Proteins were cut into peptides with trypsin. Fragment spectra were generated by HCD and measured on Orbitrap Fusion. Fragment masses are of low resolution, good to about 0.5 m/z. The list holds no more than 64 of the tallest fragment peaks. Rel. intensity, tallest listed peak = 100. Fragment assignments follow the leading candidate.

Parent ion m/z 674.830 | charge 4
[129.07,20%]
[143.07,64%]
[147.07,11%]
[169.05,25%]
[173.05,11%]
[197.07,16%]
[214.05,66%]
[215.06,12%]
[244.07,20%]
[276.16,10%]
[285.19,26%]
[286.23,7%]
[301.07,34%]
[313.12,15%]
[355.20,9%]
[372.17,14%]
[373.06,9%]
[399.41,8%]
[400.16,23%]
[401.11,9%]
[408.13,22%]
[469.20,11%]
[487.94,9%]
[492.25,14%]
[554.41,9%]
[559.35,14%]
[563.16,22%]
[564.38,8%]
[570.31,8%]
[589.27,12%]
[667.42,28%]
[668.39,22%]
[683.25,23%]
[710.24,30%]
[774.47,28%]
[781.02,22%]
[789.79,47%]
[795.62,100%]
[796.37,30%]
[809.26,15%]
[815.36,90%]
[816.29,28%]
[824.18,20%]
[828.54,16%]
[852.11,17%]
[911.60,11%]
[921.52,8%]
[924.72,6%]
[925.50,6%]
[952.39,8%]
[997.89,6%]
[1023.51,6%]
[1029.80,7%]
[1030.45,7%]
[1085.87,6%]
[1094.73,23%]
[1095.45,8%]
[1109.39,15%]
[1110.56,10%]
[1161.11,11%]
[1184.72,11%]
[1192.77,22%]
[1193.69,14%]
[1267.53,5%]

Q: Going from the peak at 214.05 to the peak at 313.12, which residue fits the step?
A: It works out to 99.07, which fits valine (V) (residue mass 99.07).

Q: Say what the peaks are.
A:
y1 147.07
y2 276.16
y4 492.25
y5 563.16
y6 710.24
y7 824.18
y8 952.39
y11 1267.53
y17^2+ 1030.45
y18^2+ 1094.73
y20^2+ 1192.77
y20^3+ 795.62
y22^3+ 852.11
b2 143.07
b3 214.05
b4 313.12
y1-H2O 129.07

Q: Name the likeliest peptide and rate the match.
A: AAAVPVEFKEHHLSEVQNM[+15.9949]ASEEK (confident)